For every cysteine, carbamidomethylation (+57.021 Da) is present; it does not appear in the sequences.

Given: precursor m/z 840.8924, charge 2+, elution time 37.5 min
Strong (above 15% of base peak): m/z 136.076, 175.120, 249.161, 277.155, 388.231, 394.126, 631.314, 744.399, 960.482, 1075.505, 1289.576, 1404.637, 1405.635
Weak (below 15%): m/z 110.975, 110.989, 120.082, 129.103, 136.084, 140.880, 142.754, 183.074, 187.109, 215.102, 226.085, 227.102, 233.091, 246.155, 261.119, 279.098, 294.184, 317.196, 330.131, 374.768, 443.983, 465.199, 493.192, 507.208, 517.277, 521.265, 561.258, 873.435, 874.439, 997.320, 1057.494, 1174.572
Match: IYDDVDSELNEAAAR
Certainty: confident
Could also be: none found
Mods: none | Mass error: +3.8 ppm | Backbone bonds with an ion: 13 of 14 | Order not shown by the fragments: I1-Y2
Fragment annotation: 1075.51 -> y10 | 249.16 -> a2 | 136.08 -> immonium Y | 960.48 -> y9 | 744.40 -> y7 | 394.13 -> int. YDD | 631.31 -> y6 | 1405.64 -> y13 iso1 | 277.16 -> b2 | 1404.64 -> y13 | 388.23 -> y4 | 175.12 -> y1 | 1289.58 -> y12 | 1174.57 -> y11 | 507.21 -> b4 | 517.28 -> y5 | 873.44 -> y8 | 1057.49 -> y10-H2O | 330.13 -> int. DDV | 493.19 -> int. YDDV | 317.20 -> y3 | 279.10 -> int. YD | 246.16 -> y2 | 215.10 -> int. DV | 187.11 -> int. DV-CO

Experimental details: The analysed material came from Homo sapiens. Precursor fragmentation: HCD.